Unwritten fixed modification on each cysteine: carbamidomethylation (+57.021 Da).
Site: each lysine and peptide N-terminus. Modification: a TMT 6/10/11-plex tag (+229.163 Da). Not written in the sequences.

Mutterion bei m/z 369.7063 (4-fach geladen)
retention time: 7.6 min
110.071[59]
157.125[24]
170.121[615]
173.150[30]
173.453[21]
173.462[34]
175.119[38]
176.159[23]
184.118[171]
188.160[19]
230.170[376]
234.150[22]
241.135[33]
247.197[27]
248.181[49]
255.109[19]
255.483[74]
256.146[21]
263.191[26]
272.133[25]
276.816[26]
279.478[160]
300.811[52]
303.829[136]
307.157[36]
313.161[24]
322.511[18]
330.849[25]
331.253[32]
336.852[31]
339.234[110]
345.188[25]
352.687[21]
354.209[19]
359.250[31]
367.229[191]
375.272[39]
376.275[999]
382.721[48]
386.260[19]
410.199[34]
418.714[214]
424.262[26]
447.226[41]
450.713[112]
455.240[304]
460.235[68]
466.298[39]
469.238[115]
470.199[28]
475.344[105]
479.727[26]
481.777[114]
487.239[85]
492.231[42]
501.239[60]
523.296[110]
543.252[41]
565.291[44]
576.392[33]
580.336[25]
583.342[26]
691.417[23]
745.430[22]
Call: HM(+15.99)DRDTVK 99%
Mods: oxidation on M2; Formula: C56[13C]8H108N16[15N]2O19S; Theoretical neutral mass: 1474.7968 Da; Intensity explained: 46%; Protein match: Sperm microtubule inner protein 8 (SPMIP8, Q6URK8); Protein's organism: Homo sapiens; Order not shown by the fragments: none
Ions assigned:
110.071[59] = Imm-H
157.125[24] = ?
170.121[615] = ?
173.150[30] = ?
173.453[21] = ?
173.462[34] = ?
175.119[38] = ?
176.159[23] = ?
184.118[171] = b1^2+
188.160[19] = ?
230.170[376] = intact tag
234.150[22] = ?
241.135[33] = ?
247.197[27] = ?
248.181[49] = ?
255.109[19] = ?
255.483[74] = ?
256.146[21] = ?
263.191[26] = ?
272.133[25] = ?
276.816[26] = ?
279.478[160] = ?
300.811[52] = b5^3+
303.829[136] = ?
307.157[36] = ?
313.161[24] = ?
322.511[18] = ?
330.849[25] = ?
331.253[32] = ?
336.852[31] = ?
339.234[110] = a1
345.188[25] = ?
352.687[21] = ?
354.209[19] = ?
359.250[31] = y1-NH3
367.229[191] = b1
375.272[39] = ?
376.275[999] = y1
382.721[48] = ?
386.260[19] = ?
410.199[34] = ?
418.714[214] = ?
424.262[26] = y5^2+
447.226[41] = ?
450.713[112] = b5^2+
455.240[304] = ?
460.235[68] = ?
466.298[39] = ?
469.238[115] = ?
470.199[28] = ?
475.344[105] = y2
479.727[26] = ?
481.777[114] = y6^2+
487.239[85] = ?
492.231[42] = b6-H2O^2+
501.239[60] = b6^2+
523.296[110] = ?
543.252[41] = ?
565.291[44] = b3-CH4SO
576.392[33] = y3
580.336[25] = ?
583.342[26] = ?
691.417[23] = y4
745.430[22] = ?

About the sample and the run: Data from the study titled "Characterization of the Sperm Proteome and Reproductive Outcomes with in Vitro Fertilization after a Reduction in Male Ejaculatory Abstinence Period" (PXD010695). The sample originates from Homo sapiens. Sperm proteins digested with trypsin; label-free LC-MS/MS proteomics and analysis of lysine modifications (trimethyl, butyryl, propionyl, malonyl). For digestion, trypsin was used. Measured on Orbitrap Fusion (HCD).